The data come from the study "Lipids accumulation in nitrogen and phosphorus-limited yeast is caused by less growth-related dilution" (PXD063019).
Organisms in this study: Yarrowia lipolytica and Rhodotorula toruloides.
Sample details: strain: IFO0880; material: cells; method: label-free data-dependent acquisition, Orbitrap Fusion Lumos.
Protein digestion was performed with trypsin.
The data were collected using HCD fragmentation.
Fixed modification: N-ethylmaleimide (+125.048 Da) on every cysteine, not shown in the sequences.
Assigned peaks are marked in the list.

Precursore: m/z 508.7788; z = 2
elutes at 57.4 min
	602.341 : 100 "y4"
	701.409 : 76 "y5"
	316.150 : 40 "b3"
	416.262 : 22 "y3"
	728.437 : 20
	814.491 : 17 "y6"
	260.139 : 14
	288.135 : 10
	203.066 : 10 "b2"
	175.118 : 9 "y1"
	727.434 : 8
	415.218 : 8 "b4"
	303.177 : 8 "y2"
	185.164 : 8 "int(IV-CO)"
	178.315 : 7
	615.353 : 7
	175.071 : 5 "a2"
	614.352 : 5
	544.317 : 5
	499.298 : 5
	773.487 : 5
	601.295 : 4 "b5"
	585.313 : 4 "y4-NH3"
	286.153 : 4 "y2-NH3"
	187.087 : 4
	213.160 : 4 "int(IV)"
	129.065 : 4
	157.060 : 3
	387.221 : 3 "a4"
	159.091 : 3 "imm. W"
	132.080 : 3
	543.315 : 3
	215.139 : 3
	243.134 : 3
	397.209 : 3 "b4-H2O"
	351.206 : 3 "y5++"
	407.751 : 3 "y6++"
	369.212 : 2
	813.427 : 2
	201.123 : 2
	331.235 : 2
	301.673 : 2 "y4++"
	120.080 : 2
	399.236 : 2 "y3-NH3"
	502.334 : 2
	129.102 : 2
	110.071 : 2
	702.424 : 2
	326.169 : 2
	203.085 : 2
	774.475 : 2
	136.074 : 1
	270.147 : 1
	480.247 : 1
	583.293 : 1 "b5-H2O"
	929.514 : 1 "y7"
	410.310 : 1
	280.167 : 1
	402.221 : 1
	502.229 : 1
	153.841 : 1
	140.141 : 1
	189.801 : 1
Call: SDIVWLQR
Est. probability: 99%
Modifications: none | Calculated mass: 1015.5451 Da | Precursor mass error: -2.0 ppm | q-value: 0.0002 | Order not fixed by the main ion series: none
Further peaks fit a co-eluting peptide: TWIAPDLAK (2+, m/z 507.78): 288.135: b2; 331.235: y3; 543.315: y5; 614.352: y6; 727.434: y7